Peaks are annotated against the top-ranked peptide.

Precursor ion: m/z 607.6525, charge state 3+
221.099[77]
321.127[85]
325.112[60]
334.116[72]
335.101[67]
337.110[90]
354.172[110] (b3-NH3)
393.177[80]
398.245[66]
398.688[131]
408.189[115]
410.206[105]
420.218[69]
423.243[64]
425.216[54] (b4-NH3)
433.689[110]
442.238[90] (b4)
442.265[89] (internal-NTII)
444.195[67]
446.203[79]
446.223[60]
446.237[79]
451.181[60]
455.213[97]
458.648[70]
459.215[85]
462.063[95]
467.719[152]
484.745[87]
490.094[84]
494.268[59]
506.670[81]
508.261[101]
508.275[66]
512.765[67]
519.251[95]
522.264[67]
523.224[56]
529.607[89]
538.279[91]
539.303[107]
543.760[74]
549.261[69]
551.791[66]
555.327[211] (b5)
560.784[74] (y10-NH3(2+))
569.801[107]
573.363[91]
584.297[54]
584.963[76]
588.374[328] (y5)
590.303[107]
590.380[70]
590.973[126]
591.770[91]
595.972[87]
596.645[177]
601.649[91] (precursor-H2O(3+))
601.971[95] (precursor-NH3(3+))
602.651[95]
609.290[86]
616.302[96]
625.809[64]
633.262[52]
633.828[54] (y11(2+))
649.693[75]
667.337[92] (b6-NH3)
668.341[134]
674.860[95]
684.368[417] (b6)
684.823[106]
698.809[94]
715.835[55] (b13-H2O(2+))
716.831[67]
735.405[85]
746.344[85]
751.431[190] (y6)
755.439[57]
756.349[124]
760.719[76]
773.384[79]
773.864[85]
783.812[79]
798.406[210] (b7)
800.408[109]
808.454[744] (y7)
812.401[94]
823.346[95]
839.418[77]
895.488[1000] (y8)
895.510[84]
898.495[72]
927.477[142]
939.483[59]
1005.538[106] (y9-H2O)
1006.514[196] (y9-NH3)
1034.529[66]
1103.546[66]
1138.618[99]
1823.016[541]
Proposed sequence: KNQALENQSGYNTIIK, 99%
PTMs: none | Chemical formula: C78H129N23O27 | Monoisotopic mass: 1819.9428 Da | Bond coverage: 8 of 15 | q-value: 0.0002 | Source protein: Fjo24 (fjo24, Q8KRM9) | Position in protein: 1034-1049

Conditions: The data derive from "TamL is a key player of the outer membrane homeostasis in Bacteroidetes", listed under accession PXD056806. Taxon: Flavobacterium johnsoniae. Sample details: medium: CYE medium. Proteolysis: trypsin. The mass spectrometer used for acquisition was timsTOF Pro.